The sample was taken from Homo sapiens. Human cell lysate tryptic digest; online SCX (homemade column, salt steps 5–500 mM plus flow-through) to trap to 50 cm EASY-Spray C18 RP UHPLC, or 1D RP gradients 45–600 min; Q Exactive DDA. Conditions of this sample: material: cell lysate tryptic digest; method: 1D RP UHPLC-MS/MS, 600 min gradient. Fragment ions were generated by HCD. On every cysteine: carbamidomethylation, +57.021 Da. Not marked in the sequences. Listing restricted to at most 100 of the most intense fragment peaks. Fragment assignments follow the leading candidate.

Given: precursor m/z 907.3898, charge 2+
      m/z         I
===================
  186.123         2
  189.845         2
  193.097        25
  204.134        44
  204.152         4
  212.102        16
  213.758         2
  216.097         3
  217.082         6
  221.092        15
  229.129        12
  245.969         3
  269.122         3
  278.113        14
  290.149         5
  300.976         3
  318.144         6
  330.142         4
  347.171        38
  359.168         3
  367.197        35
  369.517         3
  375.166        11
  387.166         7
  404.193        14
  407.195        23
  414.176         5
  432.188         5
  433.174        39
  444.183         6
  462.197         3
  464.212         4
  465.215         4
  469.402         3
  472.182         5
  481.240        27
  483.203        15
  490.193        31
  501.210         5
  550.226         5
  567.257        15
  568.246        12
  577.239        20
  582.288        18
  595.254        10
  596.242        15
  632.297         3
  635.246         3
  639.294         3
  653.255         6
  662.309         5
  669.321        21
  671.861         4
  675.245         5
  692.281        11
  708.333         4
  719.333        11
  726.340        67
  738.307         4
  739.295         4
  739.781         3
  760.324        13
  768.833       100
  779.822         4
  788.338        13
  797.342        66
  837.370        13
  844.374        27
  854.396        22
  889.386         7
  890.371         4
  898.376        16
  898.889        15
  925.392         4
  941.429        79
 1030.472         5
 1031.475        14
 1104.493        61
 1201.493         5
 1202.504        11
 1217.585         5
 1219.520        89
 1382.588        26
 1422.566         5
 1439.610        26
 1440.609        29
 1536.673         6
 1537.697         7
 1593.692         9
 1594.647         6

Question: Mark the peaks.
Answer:
mz,ion
204.13,y2 +GK
367.20,y3 +Y
481.24,y4 +N
582.29,y5 +T
669.32,y6 +S
726.34,y7 +G
854.40,y8 +Q
941.43,y9 +S
1104.49,y10 +Y
1219.52,y11 +D
1382.59,y12 +Y
1439.61,y13 +G
1536.67,y14 +P
768.83,y14^2
1593.69,y15 +G
797.34,y15^2
221.09,b2 +GY
278.11,b3 +G
375.17,b4 +P
432.19,b5 +G
595.25,b6 +Y
186.12,y2-H2O
464.21,y4-NH3
708.33,y7-H2O
837.37,y8-NH3
1202.50,y11-NH3
1422.57,y13-NH3
760.32,y14-NH3^2
788.34,y15-H2O^2
414.18,b5-H2O
577.24,b6-H2O
193.10,a2
347.17,a4
404.19,a5
567.26,a6
898.38,p-H2O^2
212.10,int GPG
216.10,int SQ
318.14,int YGP
433.17,int PGYD
1440.61,y13 isotope

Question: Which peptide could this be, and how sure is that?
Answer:
1. GYGPGYDYSQGSTNYGK | high

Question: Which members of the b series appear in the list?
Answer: b2, b3, b4, b5 and b6.

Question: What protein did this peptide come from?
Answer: Heterogeneous nuclear ribonucleoprotein A/B (HNRNPAB, Q99729), residues 302 to 318.

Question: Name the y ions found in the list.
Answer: y2, y3, y4, y5, y6, y7, y8, y9, y10, y11, y12, y13, y14 and y15.